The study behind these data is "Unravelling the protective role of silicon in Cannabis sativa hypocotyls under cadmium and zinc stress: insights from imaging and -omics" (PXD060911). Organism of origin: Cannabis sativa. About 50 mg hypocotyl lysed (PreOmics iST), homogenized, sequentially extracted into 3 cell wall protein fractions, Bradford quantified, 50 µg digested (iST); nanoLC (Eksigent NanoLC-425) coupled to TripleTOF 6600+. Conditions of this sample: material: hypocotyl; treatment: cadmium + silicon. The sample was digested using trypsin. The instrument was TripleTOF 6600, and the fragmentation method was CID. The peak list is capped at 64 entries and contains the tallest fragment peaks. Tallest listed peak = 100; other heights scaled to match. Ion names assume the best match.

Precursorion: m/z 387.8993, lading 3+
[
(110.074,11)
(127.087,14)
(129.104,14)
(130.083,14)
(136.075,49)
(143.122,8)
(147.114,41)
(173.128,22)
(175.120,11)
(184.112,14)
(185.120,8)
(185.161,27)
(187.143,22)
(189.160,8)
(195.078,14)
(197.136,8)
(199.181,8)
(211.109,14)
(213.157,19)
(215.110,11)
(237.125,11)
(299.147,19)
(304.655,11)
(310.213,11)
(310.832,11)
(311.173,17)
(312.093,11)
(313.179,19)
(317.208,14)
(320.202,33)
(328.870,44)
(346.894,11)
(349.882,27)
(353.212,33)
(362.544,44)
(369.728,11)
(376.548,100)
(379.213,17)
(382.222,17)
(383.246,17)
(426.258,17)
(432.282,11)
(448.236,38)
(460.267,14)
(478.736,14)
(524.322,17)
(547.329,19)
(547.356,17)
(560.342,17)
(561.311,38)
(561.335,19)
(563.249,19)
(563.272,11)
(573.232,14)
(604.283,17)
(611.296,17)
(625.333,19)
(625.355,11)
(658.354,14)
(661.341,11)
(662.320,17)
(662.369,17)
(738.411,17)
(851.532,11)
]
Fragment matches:
147.114	y1
383.246	y3
625.333	y5
313.179	y5 2+
738.411	y6
426.258	y7 2+
524.322	y9 2+
349.882	y9 3+
311.173	b3
129.104	y1-H2O
304.655	y5-NH3 2+
195.078	b2-NH3
184.112	a2
382.222	precursor-NH3 3+
110.074	Imm-H
Best match: NPVLINQHVK (95%)
Monoisotopic mass: 1160.6666 Da
Mass error: +8.1 ppm
Intensity explained: 22%
Bond coverage: 6 of 9